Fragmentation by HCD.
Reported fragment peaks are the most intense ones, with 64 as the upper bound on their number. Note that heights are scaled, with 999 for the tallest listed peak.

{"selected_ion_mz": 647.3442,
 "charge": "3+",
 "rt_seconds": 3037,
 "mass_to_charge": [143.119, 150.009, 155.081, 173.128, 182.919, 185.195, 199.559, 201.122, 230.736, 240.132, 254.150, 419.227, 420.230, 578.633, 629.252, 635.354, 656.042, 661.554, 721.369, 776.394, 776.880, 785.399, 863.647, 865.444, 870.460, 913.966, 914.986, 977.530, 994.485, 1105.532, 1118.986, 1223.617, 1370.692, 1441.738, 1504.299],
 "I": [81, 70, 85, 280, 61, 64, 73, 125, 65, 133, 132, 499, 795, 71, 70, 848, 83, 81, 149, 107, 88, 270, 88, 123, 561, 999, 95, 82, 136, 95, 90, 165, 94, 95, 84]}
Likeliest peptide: LSGIQAFTKETEPPFFK
Confidence: 99%
Competing matches: none
Matched intensity: 60%
Bonds covered: 9 of 16
Precursor neutral mass: 1939.011 Da
Stretches of unproven order: G3-I4, T8-K9, T11-E12, P13-K17
Annotated peaks:
635.354  y5
865.444  y7
994.485  y8
1223.617  y10
1370.692  y11
1441.738  y12
721.369  y12^2+
785.399  y13^2+
870.460  y15^2+
913.966  y16^2+
201.122  b2
776.394  y13-H2O^2+
776.880  y13-NH3^2+
240.132  b3-H2O
173.128  a2